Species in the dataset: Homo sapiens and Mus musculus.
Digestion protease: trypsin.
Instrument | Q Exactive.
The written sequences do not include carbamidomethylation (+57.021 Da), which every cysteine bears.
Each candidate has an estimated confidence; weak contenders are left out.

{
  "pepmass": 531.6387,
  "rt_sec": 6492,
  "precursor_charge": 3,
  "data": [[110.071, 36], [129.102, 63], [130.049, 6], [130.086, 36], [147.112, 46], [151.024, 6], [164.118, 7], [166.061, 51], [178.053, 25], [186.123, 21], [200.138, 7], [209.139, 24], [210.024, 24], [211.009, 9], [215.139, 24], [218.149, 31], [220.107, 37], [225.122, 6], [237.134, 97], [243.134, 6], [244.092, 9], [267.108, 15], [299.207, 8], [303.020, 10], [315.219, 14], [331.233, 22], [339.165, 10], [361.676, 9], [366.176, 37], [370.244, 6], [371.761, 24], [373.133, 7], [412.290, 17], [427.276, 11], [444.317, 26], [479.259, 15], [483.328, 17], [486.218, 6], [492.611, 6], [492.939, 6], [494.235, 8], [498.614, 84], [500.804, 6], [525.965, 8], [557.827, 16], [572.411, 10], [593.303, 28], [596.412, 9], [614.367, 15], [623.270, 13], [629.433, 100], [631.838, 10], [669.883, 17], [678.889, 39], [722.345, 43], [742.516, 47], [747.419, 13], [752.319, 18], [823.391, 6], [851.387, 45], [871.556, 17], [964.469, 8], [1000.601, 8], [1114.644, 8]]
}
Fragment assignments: y1 +K (147.112); y2 +A (218.149); y3 +L (331.233); y4 +L (444.317); y5 +K (572.411); y6 +G (629.433); y6 2+ (315.219); y7 +I (742.516); y7 2+ (371.761); y8 +E (871.556); y9 +E (1000.601); y9 2+ (500.804); y10 +N (1114.644); y10 2+ (557.827); y11 2+ +L (614.367); y12 2+ +E (678.889); y13 2+ +H (747.419); y13 3+ (498.614); b2 +VH (237.134); b3 +E (366.176); b4 +L (479.259); b5 +N (593.303); b6 +E (722.345); b6 2+ (361.676); b7 +E (851.387); b8 +I (964.469); b11 2+ +GKL (631.838); y1-H2O (129.102); y1-NH3 (130.086); y2-H2O (200.138); y8-H2O 2+ (427.276); y12-H2O 2+ (669.883); a2 (209.139); a7 (823.391); parent-NH3 3+ (525.965); internal GK (186.123); internal EL-CO (215.139); internal EL-H2O (225.122); internal EL (243.134); internal NE (244.092); internal HE (267.108); internal IGK (299.207); internal NEE (373.133); internal IGKL (412.290); internal ELNE (486.218); internal HELN (494.235); Imm-H (110.071)
Match: VHELNEEIGKLLAK - almost certain, 99%
Intensity explained: 82%
Bonds covered: 13 of 13
Precursor neutral mass: 1591.894 Da
Order not shown by the fragments: none